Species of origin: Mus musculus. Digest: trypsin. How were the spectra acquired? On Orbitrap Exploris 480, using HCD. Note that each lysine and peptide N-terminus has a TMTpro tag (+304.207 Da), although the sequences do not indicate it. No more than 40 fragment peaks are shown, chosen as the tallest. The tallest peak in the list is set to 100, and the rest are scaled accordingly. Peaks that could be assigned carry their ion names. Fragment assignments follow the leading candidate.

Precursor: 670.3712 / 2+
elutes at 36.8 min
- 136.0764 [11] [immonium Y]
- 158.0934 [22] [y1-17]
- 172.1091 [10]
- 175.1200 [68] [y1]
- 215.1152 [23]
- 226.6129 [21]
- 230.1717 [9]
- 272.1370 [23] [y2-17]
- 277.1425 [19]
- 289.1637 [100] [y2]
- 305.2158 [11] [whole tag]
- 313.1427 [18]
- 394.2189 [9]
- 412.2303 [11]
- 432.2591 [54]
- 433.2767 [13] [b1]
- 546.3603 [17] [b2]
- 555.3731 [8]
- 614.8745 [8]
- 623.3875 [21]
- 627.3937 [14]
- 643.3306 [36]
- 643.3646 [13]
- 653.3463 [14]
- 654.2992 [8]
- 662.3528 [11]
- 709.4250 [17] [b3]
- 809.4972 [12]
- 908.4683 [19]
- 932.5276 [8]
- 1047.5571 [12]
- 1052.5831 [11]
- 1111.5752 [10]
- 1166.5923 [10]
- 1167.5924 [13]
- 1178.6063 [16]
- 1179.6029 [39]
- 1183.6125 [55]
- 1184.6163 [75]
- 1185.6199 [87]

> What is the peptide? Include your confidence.
#1 QLYVQDNR, 99%

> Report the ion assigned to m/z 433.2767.
For m/z 433.2767, the assignment is b1: the first residue (Q), charge 1+.

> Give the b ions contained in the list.
b1, b2 and b3.

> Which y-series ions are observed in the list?
y1 and y2.

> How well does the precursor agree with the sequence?
Calculation gives m/z 670.3681, hence an error of +4.6 ppm.